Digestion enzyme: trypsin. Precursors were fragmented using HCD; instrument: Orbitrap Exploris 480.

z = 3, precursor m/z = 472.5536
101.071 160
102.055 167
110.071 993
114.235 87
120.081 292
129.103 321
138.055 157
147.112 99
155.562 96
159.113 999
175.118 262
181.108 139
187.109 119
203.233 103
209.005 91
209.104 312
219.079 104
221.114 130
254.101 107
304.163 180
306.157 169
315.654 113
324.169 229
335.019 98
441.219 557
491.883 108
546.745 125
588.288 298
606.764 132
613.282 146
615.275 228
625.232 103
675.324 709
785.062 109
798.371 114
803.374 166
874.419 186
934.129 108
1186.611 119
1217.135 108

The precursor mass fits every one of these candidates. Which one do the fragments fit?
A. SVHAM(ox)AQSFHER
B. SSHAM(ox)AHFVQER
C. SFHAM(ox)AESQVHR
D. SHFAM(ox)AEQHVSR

A, that is, SVHAM(ox)AQSFHER.

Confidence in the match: firm, 99%
Assignments: Q immonium at 101.071, E immonium at 102.055, H immonium at 110.071, F immonium at 120.081, a2 at 159.113, y1 at 175.118, int(HA-CO) at 181.108, b2 at 187.109, int(HA) at 209.104, int(AM(ox)) at 219.079, y3++ at 221.114, y2 at 304.163, b3-H2O at 306.157, b3 at 324.169, y3 at 441.219, y9++ at 546.745, y4 at 588.288, y10-NH3++ at 606.764, b6 at 613.282, y10++ at 615.275, y5 at 675.324, y6 at 803.374, y7 at 874.419